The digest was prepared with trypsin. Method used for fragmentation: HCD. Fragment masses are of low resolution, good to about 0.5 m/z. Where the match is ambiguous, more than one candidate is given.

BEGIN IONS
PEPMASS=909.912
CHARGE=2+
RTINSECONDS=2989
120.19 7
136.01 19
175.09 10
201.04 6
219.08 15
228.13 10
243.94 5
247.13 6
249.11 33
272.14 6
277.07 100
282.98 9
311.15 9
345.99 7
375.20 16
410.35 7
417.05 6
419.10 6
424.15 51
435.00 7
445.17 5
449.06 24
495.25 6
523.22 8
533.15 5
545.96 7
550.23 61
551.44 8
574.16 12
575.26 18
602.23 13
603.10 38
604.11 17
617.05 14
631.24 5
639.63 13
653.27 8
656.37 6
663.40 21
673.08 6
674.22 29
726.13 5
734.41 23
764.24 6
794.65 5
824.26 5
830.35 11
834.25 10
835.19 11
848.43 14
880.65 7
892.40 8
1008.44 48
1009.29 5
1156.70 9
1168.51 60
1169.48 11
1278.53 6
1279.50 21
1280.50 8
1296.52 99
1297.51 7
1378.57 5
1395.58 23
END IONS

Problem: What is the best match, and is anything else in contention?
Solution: LYFVQC(+57.02)C(+57.02)NAITC(+57.02)NR (0.99)

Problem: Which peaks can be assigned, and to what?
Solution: 120.19 -> immonium F, 136.01 -> immonium Y, 175.09 -> y1, 249.11 -> a2, 272.14 -> y2-NH3, 277.07 -> b2, 424.15 -> b3, 449.06 -> y3, 495.25 -> a4, 523.22 -> b4, 533.15 -> y4-NH3, 550.23 -> y4, 663.40 -> y5, 734.41 -> y6, 830.35 -> y7-H2O, 848.43 -> y7, 1008.44 -> y8, 1009.29 -> y8 iso1, 1168.51 -> y9, 1169.48 -> y9 iso1, 1278.53 -> y10-H2O, 1279.50 -> y10-NH3, 1280.50 -> y10-NH3 iso1, 1296.52 -> y10, 1297.51 -> y10 iso1, 1378.57 -> y11-NH3, 1395.58 -> y11

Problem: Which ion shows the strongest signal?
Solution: You are looking at b2 at m/z 277.07, which corresponds to the first 2 residues (LY), charge 1+.

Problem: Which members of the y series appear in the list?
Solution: y1, y3, y4, y5, y6, y7, y8, y9, y10 and y11.

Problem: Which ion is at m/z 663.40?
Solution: Peak at m/z 663.40, assigned y5: the last 5 residues (ITCNR), charge 1+.

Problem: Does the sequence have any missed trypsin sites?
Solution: No.